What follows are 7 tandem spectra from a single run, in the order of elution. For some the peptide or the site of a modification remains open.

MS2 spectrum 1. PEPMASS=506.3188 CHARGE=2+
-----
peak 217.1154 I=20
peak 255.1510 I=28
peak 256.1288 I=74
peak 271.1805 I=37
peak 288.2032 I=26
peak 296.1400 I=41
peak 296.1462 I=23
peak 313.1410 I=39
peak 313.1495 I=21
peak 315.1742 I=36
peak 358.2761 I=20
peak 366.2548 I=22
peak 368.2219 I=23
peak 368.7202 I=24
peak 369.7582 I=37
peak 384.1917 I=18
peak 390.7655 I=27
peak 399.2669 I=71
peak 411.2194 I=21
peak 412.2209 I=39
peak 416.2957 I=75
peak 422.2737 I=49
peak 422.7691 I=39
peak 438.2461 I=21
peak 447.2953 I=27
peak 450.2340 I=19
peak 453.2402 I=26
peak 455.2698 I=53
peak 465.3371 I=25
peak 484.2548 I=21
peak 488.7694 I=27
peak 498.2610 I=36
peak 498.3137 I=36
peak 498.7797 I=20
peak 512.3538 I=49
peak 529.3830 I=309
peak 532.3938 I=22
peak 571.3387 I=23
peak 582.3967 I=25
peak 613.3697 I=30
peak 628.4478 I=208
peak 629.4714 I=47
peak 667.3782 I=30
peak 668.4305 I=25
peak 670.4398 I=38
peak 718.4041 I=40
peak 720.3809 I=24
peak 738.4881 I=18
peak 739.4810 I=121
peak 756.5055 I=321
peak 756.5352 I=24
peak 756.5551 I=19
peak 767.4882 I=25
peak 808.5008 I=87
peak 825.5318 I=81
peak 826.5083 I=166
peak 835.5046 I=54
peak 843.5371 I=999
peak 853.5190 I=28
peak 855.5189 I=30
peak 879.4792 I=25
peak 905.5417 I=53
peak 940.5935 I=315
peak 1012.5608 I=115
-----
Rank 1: APSQVLKIR (confident)
Modified residues: none
Cleavage: one end was not made by the enzyme
Order not fixed by the main ion series: I8-R9
Ion assignments: y7 at 843.5371 | y6 at 756.5055 | y8 at 940.5935 | y4 at 529.3830 | y5 at 628.4478 | y7-NH3 at 826.5083 | y6-NH3 at 739.4810 | y7-H2O at 825.5318 | y3 at 416.2957 | b3 at 256.1288 | y3-NH3 at 399.2669 | y4-NH3 at 512.3538 | y7++ at 422.2737 | int PSQV at 412.2209 | y2-NH3 at 271.1805 | y2 at 288.2032 | int PSQ at 313.1495 | b4 at 384.1917

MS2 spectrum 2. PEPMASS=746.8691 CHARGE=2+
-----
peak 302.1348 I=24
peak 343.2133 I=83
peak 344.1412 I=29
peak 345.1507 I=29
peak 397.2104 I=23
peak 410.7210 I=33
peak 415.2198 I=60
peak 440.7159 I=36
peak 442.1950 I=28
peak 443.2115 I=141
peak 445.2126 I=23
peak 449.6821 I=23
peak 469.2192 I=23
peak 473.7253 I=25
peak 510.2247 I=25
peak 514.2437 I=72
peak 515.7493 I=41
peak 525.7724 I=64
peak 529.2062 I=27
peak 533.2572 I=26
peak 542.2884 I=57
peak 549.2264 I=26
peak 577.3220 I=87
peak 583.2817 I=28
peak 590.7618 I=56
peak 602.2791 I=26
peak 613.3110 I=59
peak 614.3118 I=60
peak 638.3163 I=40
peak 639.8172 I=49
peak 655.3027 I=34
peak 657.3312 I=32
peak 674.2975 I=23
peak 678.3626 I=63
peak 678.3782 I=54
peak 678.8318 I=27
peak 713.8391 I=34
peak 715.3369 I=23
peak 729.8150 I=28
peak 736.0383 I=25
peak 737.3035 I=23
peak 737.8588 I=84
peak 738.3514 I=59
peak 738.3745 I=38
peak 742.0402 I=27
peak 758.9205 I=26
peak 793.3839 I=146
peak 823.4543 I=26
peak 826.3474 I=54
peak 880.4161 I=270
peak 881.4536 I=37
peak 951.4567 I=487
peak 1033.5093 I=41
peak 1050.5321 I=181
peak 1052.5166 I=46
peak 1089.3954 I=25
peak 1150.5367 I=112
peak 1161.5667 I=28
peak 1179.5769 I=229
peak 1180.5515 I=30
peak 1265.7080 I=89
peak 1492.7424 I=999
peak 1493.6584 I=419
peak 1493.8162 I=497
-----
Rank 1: VDVEVASDTPHPAR (confident)
Modified residues: none
Cleavage: one end was not made by the enzyme
Order not fixed by the main ion series: V1-D2, P10-H11, P12-R14
Ion assignments: parent at 1492.7424 | y9 at 951.4567 | y8 at 880.4161 | y11 at 1179.5769 | y10 at 1050.5321 | y7 at 793.3839 | b4 at 443.2115 | b11 at 1150.5367 | y5 at 577.3220 | parent-H2O++ at 737.8588 | y3 at 343.2133 | y10++ at 525.7724 | y6 at 678.3626 | a4 at 415.2198 | b6 at 613.3110 | parent-NH3++ at 738.3514 | b5 at 542.2884 | y12++ at 639.8172 | y10-NH3 at 1033.5093 | y8++ at 440.7159 | int DVE at 344.1412 | y11-H2O at 1161.5667

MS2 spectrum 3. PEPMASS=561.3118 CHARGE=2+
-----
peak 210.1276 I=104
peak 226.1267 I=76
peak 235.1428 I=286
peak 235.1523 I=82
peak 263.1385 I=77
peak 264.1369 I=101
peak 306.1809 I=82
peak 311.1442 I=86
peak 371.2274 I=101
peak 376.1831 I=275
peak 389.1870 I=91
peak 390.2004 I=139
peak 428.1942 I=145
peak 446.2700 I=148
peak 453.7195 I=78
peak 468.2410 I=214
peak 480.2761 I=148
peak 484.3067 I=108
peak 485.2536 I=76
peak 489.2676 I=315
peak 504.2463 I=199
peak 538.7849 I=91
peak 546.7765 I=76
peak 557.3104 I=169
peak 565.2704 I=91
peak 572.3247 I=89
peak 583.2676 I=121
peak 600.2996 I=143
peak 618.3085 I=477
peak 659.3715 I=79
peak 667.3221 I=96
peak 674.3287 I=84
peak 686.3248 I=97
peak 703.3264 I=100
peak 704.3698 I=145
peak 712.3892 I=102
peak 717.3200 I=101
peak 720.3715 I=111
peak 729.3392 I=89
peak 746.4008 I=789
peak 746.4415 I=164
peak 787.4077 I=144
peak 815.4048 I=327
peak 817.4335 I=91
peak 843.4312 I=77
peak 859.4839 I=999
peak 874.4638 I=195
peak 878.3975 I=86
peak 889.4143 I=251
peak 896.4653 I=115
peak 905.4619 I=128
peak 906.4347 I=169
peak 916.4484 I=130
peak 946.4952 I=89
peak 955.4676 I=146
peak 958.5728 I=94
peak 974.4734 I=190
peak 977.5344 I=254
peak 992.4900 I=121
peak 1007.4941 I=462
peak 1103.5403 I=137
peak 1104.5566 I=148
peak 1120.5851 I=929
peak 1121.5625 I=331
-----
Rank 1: YVIKELNDK (confident)
Modified residues: none
Cleavage: one end was not made by the enzyme
Order not fixed by the main ion series: N7-K9
Ion assignments: y7 at 859.4839 | y6 at 746.4008 | y5 at 618.3085 | y4 at 489.2676 | a2 at 235.1428 | y3 at 376.1831 | b6 at 746.4415 | y5-H2O at 600.2996 | int IKE at 371.2274 | y8 at 958.5728 | b2 at 263.1385

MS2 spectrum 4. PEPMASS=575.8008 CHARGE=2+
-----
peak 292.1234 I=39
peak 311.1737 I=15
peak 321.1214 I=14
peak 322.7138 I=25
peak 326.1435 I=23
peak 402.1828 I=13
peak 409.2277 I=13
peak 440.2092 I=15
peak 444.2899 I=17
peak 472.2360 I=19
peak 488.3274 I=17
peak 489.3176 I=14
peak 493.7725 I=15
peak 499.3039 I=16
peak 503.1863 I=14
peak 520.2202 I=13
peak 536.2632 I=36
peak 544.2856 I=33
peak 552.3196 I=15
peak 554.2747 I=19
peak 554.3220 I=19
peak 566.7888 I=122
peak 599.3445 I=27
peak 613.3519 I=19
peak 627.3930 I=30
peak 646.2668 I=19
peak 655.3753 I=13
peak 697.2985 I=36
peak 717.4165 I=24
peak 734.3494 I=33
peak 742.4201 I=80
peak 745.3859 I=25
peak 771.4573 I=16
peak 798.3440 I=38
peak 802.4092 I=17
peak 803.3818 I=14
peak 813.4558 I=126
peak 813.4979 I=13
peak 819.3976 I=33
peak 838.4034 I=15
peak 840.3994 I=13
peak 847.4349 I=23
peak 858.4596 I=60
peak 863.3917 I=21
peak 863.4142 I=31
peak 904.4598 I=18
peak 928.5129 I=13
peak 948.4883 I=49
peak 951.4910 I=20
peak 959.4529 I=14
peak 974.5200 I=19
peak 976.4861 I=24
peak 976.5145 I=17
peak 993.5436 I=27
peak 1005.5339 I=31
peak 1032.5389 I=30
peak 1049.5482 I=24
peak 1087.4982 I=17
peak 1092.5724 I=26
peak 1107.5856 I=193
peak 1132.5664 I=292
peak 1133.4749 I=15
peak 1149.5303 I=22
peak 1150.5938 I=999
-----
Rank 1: (+43.01)-GGYADRVTLR (fairly confident)
Modified residues: carbamylation on the N-terminus
Order not fixed by the main ion series: G1-G2, A4-D5, V7-T8
Ion assignments: parent at 1150.5938 | y7-NH3 at 813.4558 | parent-H2O++ at 566.7888 | y6-NH3 at 742.4201 | a9 at 948.4883 | y9-H2O at 1032.5389 | y5-NH3 at 627.3930 | y8 at 993.5436 | y5++ at 322.7138 | b9 at 976.4861 | b8 at 863.3917 | b6-NH3 at 646.2668 | y8-NH3 at 976.5145 | y4 at 488.3274 | b3 at 321.1214 | b9-NH3 at 959.4529

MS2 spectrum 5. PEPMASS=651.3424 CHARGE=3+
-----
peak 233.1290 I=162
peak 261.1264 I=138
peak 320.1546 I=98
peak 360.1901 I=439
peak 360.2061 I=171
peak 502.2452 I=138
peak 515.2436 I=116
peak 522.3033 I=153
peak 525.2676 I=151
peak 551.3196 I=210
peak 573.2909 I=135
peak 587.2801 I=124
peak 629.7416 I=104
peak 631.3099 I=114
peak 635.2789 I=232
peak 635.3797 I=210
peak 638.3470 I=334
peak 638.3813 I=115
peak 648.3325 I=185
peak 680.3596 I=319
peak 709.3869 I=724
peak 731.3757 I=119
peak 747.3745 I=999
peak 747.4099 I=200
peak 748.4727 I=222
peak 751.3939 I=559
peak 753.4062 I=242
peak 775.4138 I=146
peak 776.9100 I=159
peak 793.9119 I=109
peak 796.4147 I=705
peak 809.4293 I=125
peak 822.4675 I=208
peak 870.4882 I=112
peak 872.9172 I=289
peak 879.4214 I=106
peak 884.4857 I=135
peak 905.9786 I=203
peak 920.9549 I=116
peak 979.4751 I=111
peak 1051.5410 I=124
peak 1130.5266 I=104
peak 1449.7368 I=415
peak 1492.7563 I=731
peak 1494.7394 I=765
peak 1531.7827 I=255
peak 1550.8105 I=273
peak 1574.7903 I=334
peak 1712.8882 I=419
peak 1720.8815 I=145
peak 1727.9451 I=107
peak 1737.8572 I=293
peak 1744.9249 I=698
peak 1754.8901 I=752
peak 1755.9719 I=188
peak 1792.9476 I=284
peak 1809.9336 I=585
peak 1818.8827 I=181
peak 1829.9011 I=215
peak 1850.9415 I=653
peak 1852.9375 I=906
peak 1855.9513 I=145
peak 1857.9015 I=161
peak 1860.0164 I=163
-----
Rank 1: VPYVGVDK(+43.01)DNLAEFSKK (doubtful); else (+43.01)-VPYVGVDKDNLAEFSKK (doubtful)
Localization is not certain.
Ion assignments, assuming the first: y13++ at 747.3745 | y16 at 1852.9375 | y6 at 709.3869 | b3 at 360.1901 | y5 at 638.3470 | y14-H2O at 1574.7903 | y15-H2O at 1737.8572 | y7 at 822.4675 | y9 at 1051.5410 | int PYVGVD at 631.3099 | b10 at 1130.5266

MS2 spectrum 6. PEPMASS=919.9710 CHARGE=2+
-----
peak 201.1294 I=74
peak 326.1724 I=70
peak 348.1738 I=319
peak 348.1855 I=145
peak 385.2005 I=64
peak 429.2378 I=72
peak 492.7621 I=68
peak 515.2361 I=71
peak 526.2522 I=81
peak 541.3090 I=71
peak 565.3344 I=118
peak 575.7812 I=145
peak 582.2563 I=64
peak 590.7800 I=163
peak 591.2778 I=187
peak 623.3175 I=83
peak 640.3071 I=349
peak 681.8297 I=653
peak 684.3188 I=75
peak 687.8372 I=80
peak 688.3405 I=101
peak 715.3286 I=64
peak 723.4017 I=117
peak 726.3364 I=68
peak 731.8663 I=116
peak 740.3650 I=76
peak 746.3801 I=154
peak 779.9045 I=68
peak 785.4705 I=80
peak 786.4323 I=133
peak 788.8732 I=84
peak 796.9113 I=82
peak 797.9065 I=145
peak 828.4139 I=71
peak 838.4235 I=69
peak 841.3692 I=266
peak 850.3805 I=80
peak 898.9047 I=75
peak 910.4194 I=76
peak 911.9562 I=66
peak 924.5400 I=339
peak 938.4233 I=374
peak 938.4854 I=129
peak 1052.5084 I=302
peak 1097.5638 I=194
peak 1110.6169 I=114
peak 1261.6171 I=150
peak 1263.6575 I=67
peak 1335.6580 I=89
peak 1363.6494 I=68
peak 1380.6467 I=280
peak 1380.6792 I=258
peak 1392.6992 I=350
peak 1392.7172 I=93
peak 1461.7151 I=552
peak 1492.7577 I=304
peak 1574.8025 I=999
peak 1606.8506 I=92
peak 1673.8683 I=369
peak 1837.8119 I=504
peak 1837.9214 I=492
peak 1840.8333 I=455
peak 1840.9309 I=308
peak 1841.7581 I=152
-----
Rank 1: IVPPSASATNDPLEVTVE (fairly confident)
Modified residues: none
Cleavage: one end was not made by the enzyme
Order not fixed by the main ion series: I1-A6, S7-A8, T9-N10, P12-L13, T16-E18
Ion assignments: b16-H2O at 1574.8025 | b17-H2O at 1673.8683 | b14 at 1392.6992 | y3 at 348.1738 | y7 at 786.4323 | b10 at 938.4854 | b6 at 565.3344 | b8 at 723.4017 | y4-H2O at 429.2378 | int DPL at 326.1724 | b13 at 1263.6575

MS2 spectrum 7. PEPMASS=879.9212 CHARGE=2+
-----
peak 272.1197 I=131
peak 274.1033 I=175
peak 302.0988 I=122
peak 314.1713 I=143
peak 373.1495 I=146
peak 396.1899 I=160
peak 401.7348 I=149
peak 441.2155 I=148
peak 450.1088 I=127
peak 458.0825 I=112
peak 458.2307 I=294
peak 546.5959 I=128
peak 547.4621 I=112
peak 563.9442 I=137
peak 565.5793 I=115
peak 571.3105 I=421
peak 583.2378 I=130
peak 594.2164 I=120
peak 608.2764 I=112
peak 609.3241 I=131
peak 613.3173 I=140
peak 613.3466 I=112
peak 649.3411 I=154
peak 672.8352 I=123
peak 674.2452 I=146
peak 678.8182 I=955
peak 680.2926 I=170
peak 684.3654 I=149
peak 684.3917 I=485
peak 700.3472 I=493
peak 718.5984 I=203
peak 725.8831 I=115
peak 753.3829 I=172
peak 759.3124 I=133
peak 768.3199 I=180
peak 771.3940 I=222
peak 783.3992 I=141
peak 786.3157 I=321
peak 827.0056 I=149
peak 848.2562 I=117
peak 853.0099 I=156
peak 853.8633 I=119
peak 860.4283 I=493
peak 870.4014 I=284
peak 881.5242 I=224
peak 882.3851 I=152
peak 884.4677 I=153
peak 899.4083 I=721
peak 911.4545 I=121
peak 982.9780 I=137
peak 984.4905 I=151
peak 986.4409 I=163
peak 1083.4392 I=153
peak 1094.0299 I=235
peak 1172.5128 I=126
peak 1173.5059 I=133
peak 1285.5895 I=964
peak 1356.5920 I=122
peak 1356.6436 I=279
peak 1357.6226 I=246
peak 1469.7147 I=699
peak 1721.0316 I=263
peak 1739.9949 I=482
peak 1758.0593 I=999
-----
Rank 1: GDEAGDQLLSDALALEAA (fairly confident)
Modified residues: none
Cleavage: one end was not made by the enzyme
Order not fixed by the main ion series: G1-E3, A4-L8, D11-A12, E16-A18
Ion assignments: b13 at 1285.5895 | b9 at 899.4083 | b15 at 1469.7147 | y9 at 860.4283 | b8 at 786.3157 | b14 at 1356.6436 | b8-H2O at 768.3199 | a3 at 274.1033 | b10 at 986.4409 | b11-H2O at 1083.4392 | b9-NH3 at 882.3851 | int ALE at 314.1713 | b12 isotope at 1173.5059 | y3-H2O at 272.1197 | b12 at 1172.5128 | b3 at 302.0988

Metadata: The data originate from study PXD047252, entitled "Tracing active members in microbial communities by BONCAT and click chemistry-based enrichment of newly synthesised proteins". Species listed for the study: Saccharomyces cerevisiae and Escherichia coli str. K-12 substr. W3110. The study develops a workflow to enrich newly synthesised proteins labelled by BONCAT (azidohomoalanine) using click chemistry and streptavidin affinity capture for metaproteomics. It was tested on a mixture of AHA-labelled E. coli shifted from glucose to lactose and unlabelled yeast. It was then applied to a laboratory biogas reactor community shifted from glucose to ethanol. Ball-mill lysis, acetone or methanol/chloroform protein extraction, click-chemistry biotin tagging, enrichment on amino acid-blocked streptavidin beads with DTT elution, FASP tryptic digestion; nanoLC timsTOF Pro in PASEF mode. Sample conditions: extract: newly synthesised protein eluate (amino acid-blocked streptavidin beads). enzyme=trypsin. Acquisition was done on Bruker Daltonics timsTOF series.